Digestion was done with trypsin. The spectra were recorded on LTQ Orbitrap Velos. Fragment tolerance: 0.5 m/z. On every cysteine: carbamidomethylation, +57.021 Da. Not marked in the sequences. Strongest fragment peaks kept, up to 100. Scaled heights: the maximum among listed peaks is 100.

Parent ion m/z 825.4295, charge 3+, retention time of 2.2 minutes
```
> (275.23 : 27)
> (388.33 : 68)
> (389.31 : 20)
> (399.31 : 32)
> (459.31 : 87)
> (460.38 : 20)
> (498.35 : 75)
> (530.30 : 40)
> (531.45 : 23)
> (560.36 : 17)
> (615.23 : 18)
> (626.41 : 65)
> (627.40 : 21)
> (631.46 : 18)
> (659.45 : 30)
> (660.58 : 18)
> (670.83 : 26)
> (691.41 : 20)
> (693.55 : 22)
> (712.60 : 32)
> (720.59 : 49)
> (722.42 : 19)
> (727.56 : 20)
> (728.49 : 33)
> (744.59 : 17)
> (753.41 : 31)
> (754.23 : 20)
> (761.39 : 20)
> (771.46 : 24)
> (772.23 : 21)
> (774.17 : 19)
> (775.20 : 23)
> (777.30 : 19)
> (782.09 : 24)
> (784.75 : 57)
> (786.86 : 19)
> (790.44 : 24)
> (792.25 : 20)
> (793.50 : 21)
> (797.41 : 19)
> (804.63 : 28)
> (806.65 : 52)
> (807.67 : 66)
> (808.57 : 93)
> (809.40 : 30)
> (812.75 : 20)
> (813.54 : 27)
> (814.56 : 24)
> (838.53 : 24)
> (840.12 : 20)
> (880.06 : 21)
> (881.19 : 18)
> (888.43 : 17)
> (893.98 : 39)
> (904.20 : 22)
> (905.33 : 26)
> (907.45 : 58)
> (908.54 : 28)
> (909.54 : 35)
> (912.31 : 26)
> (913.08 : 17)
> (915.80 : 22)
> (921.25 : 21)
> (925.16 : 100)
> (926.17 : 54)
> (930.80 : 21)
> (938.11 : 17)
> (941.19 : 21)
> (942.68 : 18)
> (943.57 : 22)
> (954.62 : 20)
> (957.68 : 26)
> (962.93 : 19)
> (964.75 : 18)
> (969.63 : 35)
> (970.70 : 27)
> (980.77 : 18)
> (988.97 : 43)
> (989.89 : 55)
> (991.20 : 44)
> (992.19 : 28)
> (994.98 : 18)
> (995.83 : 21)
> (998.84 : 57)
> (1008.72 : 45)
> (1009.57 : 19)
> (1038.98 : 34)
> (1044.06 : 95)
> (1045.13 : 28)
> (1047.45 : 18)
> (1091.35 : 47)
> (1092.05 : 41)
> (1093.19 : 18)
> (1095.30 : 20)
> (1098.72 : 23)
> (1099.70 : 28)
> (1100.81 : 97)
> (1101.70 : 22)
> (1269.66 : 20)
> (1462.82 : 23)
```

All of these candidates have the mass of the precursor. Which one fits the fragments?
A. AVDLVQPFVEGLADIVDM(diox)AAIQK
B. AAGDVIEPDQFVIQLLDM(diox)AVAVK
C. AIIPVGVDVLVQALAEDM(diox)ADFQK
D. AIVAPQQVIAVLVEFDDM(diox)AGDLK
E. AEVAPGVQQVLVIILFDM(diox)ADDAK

Candidate A: AVDLVQPFVEGLADIVDM(diox)AAIQK.

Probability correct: 90%
Identified fragments: {"275.23": "y2+ +QK", "388.33": "y3+ +I", "459.31": "y4+ +A", "530.30": "y5+ +A", "693.55": "y6+ +M(diox)", "808.57": "y7+ +D", "907.45": "y8+ +V", "753.41": "y14++", "925.16": "y17++ +PFV", "988.97": "y18++ +Q", "1038.98": "y19++ +V", "1095.30": "y20++ +L", "399.31": "b4+", "498.35": "b5+ +V", "626.41": "b6+ +Q", "969.63": "b9+ +PFV", "1098.72": "b10+ +E", "784.75": "b15++", "1008.72": "b19++", "1044.06": "b20++ +A", "1100.81": "b21++ +I", "790.44": "y7-H2O+", "389.31": "y3+ isotope", "460.38": "y4+ isotope", "627.40": "b6+ isotope", "809.40": "y7+ isotope", "908.54": "y8+ isotope", "970.70": "b9+ isotope"}